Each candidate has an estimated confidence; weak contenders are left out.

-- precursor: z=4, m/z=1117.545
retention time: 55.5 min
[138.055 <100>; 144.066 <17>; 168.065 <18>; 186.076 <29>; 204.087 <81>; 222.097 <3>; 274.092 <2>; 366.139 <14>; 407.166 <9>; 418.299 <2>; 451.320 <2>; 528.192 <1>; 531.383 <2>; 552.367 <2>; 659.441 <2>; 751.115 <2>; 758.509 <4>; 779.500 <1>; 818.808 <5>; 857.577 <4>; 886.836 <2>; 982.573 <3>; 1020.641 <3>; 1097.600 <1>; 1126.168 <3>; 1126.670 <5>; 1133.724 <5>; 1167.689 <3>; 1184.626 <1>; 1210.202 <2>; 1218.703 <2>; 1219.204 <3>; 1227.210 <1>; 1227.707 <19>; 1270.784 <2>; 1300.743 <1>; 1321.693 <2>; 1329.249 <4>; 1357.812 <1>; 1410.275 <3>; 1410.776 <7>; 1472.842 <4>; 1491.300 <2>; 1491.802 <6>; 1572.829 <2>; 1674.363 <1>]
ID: no confident match
Precursor neutral mass: 4466.151 Da

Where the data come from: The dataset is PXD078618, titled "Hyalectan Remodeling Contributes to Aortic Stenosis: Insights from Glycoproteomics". The specimen is from Homo sapiens. Proteins were proteolysed with trypsin. The peptide ions were fragmented by HCD; the mass spectrometer was Orbitrap Ascend.